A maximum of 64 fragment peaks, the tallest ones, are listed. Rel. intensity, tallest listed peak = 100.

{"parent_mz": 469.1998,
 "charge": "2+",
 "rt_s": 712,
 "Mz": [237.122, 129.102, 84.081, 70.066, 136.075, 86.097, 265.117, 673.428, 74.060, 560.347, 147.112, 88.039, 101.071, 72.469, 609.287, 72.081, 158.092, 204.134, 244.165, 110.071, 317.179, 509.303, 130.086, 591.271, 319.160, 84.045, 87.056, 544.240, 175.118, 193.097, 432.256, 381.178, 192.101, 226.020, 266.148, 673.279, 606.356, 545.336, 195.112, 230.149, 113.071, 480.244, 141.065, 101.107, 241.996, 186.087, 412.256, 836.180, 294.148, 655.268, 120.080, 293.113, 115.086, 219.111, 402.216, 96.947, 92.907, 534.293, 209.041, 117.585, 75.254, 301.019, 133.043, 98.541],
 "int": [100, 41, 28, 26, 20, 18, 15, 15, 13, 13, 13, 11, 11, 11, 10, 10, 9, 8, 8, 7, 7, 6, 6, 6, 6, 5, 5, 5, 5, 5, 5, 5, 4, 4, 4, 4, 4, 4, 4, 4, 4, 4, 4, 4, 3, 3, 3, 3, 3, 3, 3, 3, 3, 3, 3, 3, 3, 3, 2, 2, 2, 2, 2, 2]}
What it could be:
* TYEYSM[Oxidation]K	high
Calculated monoisotopic mass: 936.3899 Da
Share of listed intensity explained: 52%
Bond coverage: 5 of 6
From protein: Peptidase M48 domain-containing protein (NITMOv2_1069, A0A0K2G986)
Position in protein: 198-204
Observed mass: 936.385 Da
Order not shown by the fragments: T1-Y2
Interpreted peaks: [(74.060, "a1+"), (84.045, "immonium E-H2O"), (84.081, "immonium K-NH3"), (101.107, "immonium K"), (129.102, "y1-H2O+"), (130.086, "y1-NH3+"), (136.075, "immonium Y"), (147.112, "y1+"), (230.149, "y2-CH4SO+"), (237.122, "a2+"), (265.117, "b2+"), (294.148, "y2+"), (317.179, "y3-CH4SO+"), (381.178, "y3+"), (480.244, "y4-CH4SO+"), (544.240, "y4+"), (609.287, "y5-CH4SO+"), (655.268, "y5-H2O+"), (673.279, "y5+")]

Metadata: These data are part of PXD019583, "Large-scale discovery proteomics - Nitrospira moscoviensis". The biological material was derived from Nitrospira moscoviensis. Sample details: run type: fraction series; strain: M-1; genome: NZ_CP011801.1; material: cells; medium: NOB mineral salts medium with nitrite; setting: membrane bioreactor, steady state; extract: soluble protein fraction, high pH reversed-phase fractionated; fraction: high pH fraction 3. Cleaved with trypsin. Mass spectrometer used: Q Exactive.